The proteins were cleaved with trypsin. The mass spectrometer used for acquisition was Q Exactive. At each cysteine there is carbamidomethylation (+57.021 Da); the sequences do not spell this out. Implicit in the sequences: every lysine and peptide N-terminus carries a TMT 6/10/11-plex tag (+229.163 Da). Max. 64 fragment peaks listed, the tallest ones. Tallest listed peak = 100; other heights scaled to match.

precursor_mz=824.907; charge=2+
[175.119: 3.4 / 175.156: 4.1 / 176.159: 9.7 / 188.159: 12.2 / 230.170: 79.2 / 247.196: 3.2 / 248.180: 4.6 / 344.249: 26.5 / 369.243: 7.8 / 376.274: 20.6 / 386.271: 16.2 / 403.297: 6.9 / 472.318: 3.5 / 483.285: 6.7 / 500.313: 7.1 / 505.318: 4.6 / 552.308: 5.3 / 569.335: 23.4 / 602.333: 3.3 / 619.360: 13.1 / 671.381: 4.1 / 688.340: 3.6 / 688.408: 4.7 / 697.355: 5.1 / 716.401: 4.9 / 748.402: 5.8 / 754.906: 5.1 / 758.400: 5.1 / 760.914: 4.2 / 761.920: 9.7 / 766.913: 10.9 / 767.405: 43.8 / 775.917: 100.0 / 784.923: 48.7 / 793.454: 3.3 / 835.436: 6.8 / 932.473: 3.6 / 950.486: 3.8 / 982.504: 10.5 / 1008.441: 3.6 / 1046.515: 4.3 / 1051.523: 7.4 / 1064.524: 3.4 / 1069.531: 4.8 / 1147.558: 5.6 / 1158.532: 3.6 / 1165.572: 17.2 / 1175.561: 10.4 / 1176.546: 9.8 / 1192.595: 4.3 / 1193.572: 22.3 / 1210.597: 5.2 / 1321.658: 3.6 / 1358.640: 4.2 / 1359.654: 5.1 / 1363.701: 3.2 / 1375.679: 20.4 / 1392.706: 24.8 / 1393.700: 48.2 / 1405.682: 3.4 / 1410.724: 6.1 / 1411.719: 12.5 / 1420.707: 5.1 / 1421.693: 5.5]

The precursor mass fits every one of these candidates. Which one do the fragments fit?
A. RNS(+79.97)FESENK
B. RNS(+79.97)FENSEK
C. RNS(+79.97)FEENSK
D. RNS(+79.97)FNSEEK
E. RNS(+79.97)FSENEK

E

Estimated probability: 99%
What each peak is: y1 376.27, y2 505.32, y3 619.36, y4 748.40, y5 835.44, y6 982.50, b1 386.27, b2 500.31, y3-17 602.33, y7-98 1051.52, y8-98 1165.57, b2-17 483.29, b3-98 569.34, b4-98 716.40, b6-98 932.47, b7-98 1046.52, b8-98 1175.56, a2 472.32, precursor-98(2+) 775.92, intact tag 230.17